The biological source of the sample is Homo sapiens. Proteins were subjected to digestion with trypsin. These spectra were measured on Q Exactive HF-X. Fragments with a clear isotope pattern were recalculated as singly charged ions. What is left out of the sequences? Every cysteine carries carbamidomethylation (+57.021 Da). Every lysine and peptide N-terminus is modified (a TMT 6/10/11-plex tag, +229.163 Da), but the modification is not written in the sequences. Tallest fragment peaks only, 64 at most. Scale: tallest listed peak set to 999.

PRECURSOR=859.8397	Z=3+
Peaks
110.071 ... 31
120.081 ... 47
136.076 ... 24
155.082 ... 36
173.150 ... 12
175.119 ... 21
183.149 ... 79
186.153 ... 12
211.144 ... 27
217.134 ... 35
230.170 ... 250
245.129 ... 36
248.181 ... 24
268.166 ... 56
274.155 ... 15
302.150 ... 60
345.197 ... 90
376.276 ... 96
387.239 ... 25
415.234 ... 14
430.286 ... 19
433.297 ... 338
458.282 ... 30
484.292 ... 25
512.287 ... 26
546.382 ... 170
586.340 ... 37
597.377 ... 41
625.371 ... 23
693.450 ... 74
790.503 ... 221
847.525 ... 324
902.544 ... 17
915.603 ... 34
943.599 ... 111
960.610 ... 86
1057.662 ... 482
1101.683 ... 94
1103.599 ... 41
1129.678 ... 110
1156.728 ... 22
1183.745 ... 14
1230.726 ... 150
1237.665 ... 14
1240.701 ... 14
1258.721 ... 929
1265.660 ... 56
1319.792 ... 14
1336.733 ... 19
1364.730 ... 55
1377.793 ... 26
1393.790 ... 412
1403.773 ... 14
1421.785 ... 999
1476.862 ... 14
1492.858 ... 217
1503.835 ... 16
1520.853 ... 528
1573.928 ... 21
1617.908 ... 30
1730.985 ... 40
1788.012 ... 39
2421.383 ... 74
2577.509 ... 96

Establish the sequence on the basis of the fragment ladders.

Neutral mass 2576.497 Da (precursor m/z 859.8397, 3+).

The y series is read from the C-terminus and starts from water plus a proton (19.018):
y1 376.276: +357.258 = K(+229.16)
y2 433.297: +57.021 = G
y3 546.382: +113.085 = L/I
y4 693.450: +147.068 = F
y5 790.503: +97.053 = P
y6 847.525: +57.022 = G
y7 960.610: +113.085 = L/I
y8 1057.662: +97.052 = P
y9 1156.728: +99.066 = V
y10 1319.792: +163.064 = Y
The gap from the last y ion to the whole peptide (MH+) is 1257.71, which corresponds to unidentified residues

b ladder from the N-terminus, baseline proton = 1.007:
b1 345.197: +344.190 = D with the terminal +229.16
b2 458.282: +113.085 = L/I
b3 586.340: +128.058 = Q
b4 943.599: +357.259 = K(+229.16)
b5 1129.678: +186.079 = W
b6 1258.721: +129.043 = E
b7 1421.785: +163.064 = Y
b8 1520.853: +99.068 = V
b9 1617.908: +97.055 = P
b10 1730.985: +113.077 = L/I
b11 1788.012: +57.027 = G

Match = DIQKWEYVPLGPFLGK, mass (calc.) = 2576.498 Da. The steps do not tell L from I, so the letters chosen there are not shown by the ladders.

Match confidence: 0.99
Labelled peaks: 120.08 = immonium F | 136.08 = immonium Y | 155.08 = internal GP | 183.15 = internal PL-CO | 211.14 = internal PL | 217.13 = internal PF-CO | 230.17 = tag ion | 245.13 = internal PF | 268.17 = internal PLG | 302.15 = internal GPF | 345.20 = b1 | 376.28 = y1 | 387.24 = y5-NH3++ | 415.23 = internal LGPF | 430.29 = a2 | 433.30 = y2 | 458.28 = b2 | 512.29 = internal PLGPF | 546.38 = y3 | 586.34 = b3 | 625.37 = internal PLGPFL | 693.45 = y4 | 790.50 = y5 | 847.53 = y6 | 915.60 = a4 | 943.60 = b4 | 960.61 = y7 | 1057.66 = y8 | 1101.68 = a5 | 1129.68 = b5 | 1156.73 = y9 | 1230.73 = a6 | 1240.70 = b6-H2O | 1258.72 = b6 | 1319.79 = y10 | 1393.79 = a7 | 1403.77 = b7-H2O | 1421.79 = b7 | 1492.86 = a8 | 1503.84 = b8-NH3 | 1520.85 = b8 | 1617.91 = b9 | 1730.99 = b10 | 1788.01 = b11 | 2577.51 = precursor